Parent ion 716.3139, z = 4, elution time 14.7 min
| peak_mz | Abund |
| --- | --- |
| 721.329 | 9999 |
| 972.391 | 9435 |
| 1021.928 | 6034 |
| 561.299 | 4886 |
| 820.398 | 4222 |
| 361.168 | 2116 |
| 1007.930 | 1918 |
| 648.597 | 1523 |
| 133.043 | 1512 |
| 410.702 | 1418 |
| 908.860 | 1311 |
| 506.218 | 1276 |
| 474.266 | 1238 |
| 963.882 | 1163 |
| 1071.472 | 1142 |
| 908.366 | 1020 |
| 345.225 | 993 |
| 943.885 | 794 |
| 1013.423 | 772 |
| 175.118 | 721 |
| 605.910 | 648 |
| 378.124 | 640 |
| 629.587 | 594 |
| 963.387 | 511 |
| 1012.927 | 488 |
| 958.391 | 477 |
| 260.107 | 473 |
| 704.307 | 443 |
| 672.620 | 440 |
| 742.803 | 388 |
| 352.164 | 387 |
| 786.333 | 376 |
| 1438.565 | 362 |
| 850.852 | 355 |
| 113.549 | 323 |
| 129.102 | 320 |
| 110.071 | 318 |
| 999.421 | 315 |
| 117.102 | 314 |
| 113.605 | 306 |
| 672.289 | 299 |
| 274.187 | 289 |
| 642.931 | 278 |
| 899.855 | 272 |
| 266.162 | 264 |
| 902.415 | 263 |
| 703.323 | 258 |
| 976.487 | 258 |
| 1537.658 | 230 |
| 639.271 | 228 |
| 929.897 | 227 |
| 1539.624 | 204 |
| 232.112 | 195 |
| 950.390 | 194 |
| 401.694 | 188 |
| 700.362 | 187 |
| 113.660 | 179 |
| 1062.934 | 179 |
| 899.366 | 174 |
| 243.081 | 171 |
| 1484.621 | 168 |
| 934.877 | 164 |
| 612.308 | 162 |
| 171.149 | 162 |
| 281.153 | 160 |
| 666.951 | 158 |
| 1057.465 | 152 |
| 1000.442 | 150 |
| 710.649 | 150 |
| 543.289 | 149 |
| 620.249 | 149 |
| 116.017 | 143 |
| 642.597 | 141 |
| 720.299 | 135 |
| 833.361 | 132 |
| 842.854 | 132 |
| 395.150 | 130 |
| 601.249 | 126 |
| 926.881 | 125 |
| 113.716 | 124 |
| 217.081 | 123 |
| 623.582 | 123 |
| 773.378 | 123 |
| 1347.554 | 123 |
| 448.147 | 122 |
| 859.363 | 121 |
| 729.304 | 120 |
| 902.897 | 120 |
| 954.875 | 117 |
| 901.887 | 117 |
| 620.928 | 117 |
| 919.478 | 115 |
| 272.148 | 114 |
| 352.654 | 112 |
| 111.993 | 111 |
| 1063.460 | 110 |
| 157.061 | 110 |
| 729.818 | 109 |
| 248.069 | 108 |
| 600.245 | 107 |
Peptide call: C[Pyro-carbamidomethyl]PHKPLGENNC[Carbamidomethyl]GHSEDAGVVC[Carbamidomethyl]SEAVR
P(correct): 0.70
Runners-up: anything else (0.30)
Annotation:
H immonium: 110.071
a1: 116.017
C(cam) immonium: 133.043
y1: 175.118
internal SE: 217.081
internal VC[Carbamidomethyl]-CO: 232.112
internal C[Carbamidomethyl]S: 248.069
internal VC[Carbamidomethyl]: 260.107
internal HK: 266.162
y5-H2O++: 272.148
y2: 274.187
y5++: 281.153
y3: 345.225
y6-H2O++: 352.164
y6-NH3++: 352.654
y6++: 361.168
b3: 378.124
y7-H2O++: 401.694
y7++: 410.702
internal C[Carbamidomethyl]SEA: 448.147
y4: 474.266
b4: 506.218
y5-H2O: 543.289
y5: 561.299
b16+++: 605.910
b17+++: 629.587
b18+++: 648.597
y6-H2O: 703.323
y6-NH3: 704.307
y6: 721.329
b13++: 742.803
b7: 773.378
b14++: 786.333
y7: 820.398
b15++: 850.852
b16-H2O++: 899.366
b16-NH3++: 899.855
b8: 902.415
b16++: 908.366
b16++ isotope: 908.860
y8: 919.478
b17-H2O++: 934.877
b17++: 943.885
b18-H2O++: 963.387
b18-NH3++: 963.882
b18++: 972.391
y9: 976.487
b19-H2O++: 1012.927
b19-NH3++: 1013.423
b19++: 1021.928
b20-NH3++: 1062.934
b20++: 1071.472
b12: 1347.554
b13: 1484.621

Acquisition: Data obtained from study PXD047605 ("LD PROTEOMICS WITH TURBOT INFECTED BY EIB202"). The sample was obtained from Scophthalmus maximus. Proteins were subjected to digestion with trypsin. The instrument in this experiment was Q Exactive HF; ions were fragmented by HCD.